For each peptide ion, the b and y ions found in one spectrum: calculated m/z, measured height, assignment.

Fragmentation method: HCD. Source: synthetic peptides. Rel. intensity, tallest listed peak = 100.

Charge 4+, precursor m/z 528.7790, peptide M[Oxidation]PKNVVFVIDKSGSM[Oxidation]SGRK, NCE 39
147.113 23 = y1
245.095 2 = b2
293.655 4 = b5^2
343.189 4 = b6^2
360.235 8 = y3
369.682 2 = y7^2
373.190 12 = b3
394.536 3 = y11^3
413.198 13 = y8^2
416.723 3 = b7^2
447.267 13 = y4
477.245 45 = y9^2
487.233 22 = b4
534.759 47 = y10^2
586.302 100 = b5
591.301 56 = y11^2
594.303 4 = y5
640.835 21 = y12^2
681.335 6 = y6
685.370 32 = b6
714.369 20 = y13^2
738.356 25 = y7
825.388 48 = y8
832.439 12 = b7
931.507 2 = b8
953.483 8 = y9
1068.510 12 = y10
1181.594 8 = y11

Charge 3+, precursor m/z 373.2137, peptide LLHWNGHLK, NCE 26
147.113 57 = y1
227.175 21 = b2
260.197 100 = y2
364.234 7 = b3
397.256 6 = y3
446.233 98 = y7^2
454.277 15 = y4
502.775 36 = y8^2
568.320 19 = y5
754.399 54 = y6

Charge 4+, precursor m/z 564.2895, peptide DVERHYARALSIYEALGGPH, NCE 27
156.077 23 = y1
240.632 10 = y5^2
253.130 11 = y2
276.150 3 = y6^2
310.151 8 = y3
367.172 81 = y4
422.203 5 = y8^2
461.917 3 = y13^3
471.253 7 = b12^3
480.257 33 = y5
525.607 4 = b13^3
551.294 42 = y6
568.622 29 = b14^3
592.301 7 = b15^3
649.834 22 = b11^2
680.336 21 = y7
680.685 3 = y18^3
692.373 17 = y13^2
706.376 100 = b12^2
787.907 52 = b13^2
843.400 3 = y8
852.429 50 = b14^2
887.947 52 = b15^2

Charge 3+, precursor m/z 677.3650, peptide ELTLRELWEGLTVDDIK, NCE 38
147.113 66 = y1
243.134 21 = b2
260.197 100 = y2
344.182 6 = b3
375.224 39 = y3
490.251 55 = y4
585.811 5 = b9^2
589.319 48 = y5
613.367 27 = b5
690.367 96 = y6
742.409 39 = b6
803.451 16 = y7
855.493 53 = b7
860.472 62 = y8
894.481 16 = y15^2
989.515 21 = y9
1041.573 32 = b8
1170.615 17 = b9
1175.594 7 = y10
1227.637 36 = b10

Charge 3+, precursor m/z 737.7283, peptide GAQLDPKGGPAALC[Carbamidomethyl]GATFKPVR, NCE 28
129.066 9 = b2
175.119 9 = y1
257.124 37 = b3
323.705 1 = y5^2
370.208 11 = b4
371.240 26 = y3
374.229 10 = y6^2
409.748 5 = y7^2
438.259 14 = y8^2
461.243 1 = b10^2
485.235 25 = b5
496.762 10 = b11^2
499.335 12 = y4
518.274 33 = y9^2
532.280 29 = b12^2
574.816 15 = y10^2
588.822 9 = b13^2
610.334 7 = y11^2
646.404 16 = y5
668.838 4 = b14^2
697.348 5 = b15^2
722.890 4 = y14^2
732.867 2 = b16^2
747.451 27 = y6
751.401 13 = y15^2
767.405 2 = b8
783.391 3 = b17^2
815.448 5 = y16^2
818.488 9 = y7
824.426 6 = b9
863.975 100 = y17^2
875.510 42 = y8
921.479 18 = b10
921.488 18 = y18^2
969.499 2 = b20^2
978.030 10 = y19^2
992.516 6 = b11
1035.540 41 = y9
1063.553 25 = b12
1148.625 9 = y10
1176.637 15 = b13
1219.662 3 = y11
1336.668 2 = b14
1501.794 2 = y15

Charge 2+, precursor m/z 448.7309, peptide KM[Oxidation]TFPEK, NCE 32
147.113 87 = y1
276.155 9 = y2
311.157 1 = b5^2
373.208 100 = y3
377.185 4 = b3
520.277 19 = y4
524.254 45 = b4
621.324 37 = y5
750.349 16 = b6
768.360 36 = y6

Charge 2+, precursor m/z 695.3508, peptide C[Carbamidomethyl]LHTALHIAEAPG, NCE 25
173.092 67 = y2
244.129 14 = y3
274.122 1 = b2
411.181 5 = b3
417.208 11 = b7^2
444.209 2 = y5
473.750 9 = b8^2
509.269 13 = b9^2
558.793 8 = y11^2
573.790 54 = b10^2
583.266 1 = b5
609.308 100 = b11^2
657.835 5 = b12^2
696.350 6 = b6
807.436 2 = y8
833.409 10 = b7
946.493 10 = b8
979.521 2 = y10
1017.530 8 = b9
1116.580 4 = y11
1146.572 11 = b10
1217.609 40 = b11

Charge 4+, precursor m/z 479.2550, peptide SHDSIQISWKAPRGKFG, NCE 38
223.108 15 = y2
225.098 70 = b2
331.193 4 = y6^2
340.125 43 = b3
366.711 10 = y7^2
408.224 4 = y4
427.157 53 = b4
430.759 31 = y8^2
523.798 12 = y9^2
540.241 29 = b5
564.325 5 = y5
567.314 26 = y10^2
623.856 9 = y11^2
661.378 70 = y6
668.300 17 = b6
732.415 100 = y7
860.510 65 = y8
1046.589 5 = y9
1133.621 8 = y10

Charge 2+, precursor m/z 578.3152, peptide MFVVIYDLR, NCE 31
175.119 5 = y1
279.116 89 = b2
288.203 54 = y2
340.192 2 = y5^2
378.185 40 = b3
389.727 1 = y6^2
403.230 5 = y3
477.253 8 = b4
566.293 29 = y4
590.337 2 = b5
679.377 68 = y5
778.446 100 = y6
877.514 90 = y7
1024.583 20 = y8

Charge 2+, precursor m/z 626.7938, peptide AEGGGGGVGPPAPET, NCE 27
120.066 4 = y1
201.087 3 = b2
249.108 2 = y2
258.108 1 = b3
346.161 100 = y3
417.198 2 = y4
429.173 1 = b6
486.194 3 = b7
514.251 5 = y5
585.263 17 = b8
611.304 20 = y6
642.284 9 = b9
668.325 23 = y7
739.337 5 = b10
824.415 1 = y9
836.390 2 = b11
907.427 63 = b12
1004.480 2 = b13
1133.522 4 = b14

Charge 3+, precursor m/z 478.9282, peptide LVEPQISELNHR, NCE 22
175.119 2 = y1
213.160 39 = b2
270.156 1 = y4^2
312.178 1 = y2
334.677 1 = y5^2
342.202 8 = b3
378.193 6 = y6^2
426.221 3 = y3
434.735 3 = y7^2
498.765 4 = y8^2
539.305 4 = y4
547.291 92 = y9^2
567.314 2 = b5
611.812 100 = y10^2
661.347 78 = y11^2
668.347 3 = y5
680.398 1 = b6
755.379 9 = y6
868.464 4 = y7
896.472 1 = b8
996.522 1 = y8
1093.575 1 = y9

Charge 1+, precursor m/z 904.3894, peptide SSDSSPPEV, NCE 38
118.086 1 = y1
175.071 3 = b2
247.129 5 = y2
290.098 4 = b3
344.182 65 = y3
377.130 1 = b4
441.234 100 = y4
464.162 1 = b5
528.266 1 = y5

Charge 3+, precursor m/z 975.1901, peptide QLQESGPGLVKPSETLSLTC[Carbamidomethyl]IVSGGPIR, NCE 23
175.119 13 = y1
242.150 100 = b2
370.208 3 = b3
385.256 8 = y3
442.277 15 = y4
499.299 35 = y5
530.284 4 = y10^2
586.331 57 = y6
630.342 3 = y12^2
685.399 28 = y7
832.946 10 = b16^2
845.446 52 = y16^2
876.462 4 = b17^2
910.463 5 = b9
933.004 13 = b18^2
958.514 3 = y9
1007.554 4 = y19^2
1059.562 26 = y10
1120.086 5 = b21^2
1169.620 9 = b22^2
1213.136 9 = b23^2
1241.646 4 = b24^2
1259.678 11 = y12
1277.681 5 = y25^2
1341.710 48 = y26^2

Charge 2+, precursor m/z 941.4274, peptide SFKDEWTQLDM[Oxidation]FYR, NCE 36
175.119 68 = y1
235.108 23 = b2
338.182 28 = y2
363.203 10 = b3
478.230 100 = b4
485.251 42 = y3
607.272 65 = b5
632.286 67 = y4
747.313 36 = y5
793.352 11 = b6
824.377 10 = y12^2
860.397 33 = y6
988.456 38 = y7
1089.503 61 = y8
1275.583 38 = y9
1404.625 8 = y10
1519.652 11 = y11